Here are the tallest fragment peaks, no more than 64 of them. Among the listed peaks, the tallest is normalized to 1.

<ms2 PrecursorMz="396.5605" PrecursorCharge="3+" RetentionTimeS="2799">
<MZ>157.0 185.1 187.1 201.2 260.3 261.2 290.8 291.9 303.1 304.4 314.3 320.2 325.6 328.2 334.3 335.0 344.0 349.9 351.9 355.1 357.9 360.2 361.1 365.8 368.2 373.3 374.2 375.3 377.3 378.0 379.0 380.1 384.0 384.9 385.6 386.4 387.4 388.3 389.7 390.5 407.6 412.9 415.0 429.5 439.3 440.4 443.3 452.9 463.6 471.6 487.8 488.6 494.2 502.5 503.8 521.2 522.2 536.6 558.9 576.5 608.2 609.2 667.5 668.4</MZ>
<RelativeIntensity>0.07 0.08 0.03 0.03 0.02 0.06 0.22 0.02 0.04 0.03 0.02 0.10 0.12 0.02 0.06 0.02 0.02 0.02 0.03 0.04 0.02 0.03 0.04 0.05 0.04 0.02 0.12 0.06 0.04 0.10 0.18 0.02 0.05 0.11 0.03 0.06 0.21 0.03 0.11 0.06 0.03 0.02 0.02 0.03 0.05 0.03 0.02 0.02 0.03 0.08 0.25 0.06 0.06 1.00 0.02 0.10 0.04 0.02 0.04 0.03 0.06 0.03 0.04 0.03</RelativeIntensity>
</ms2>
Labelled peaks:
  303.1 y_2
  374.2 y_3
  521.2 y_4
  502.5 y_8²⁺
  185.1 b_2
  667.5 b_6
  522.2 y_4 isotope
Shortlist:
* ALVHVFFAQR 99%
Modifications: none
Formula: C57H86N16O12
Calculated mass: 1186.6611 Da
Explained intensity: 31%
Precursor neutral mass: 1186.660 Da
Residues whose order the peaks leave open: A1-L2, V3-F6, Q9-R10

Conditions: Proteins were cut into peptides with trypsin. Dissociation method: CID. Fragments were measured at unit resolution, so match them within 0.5 m/z.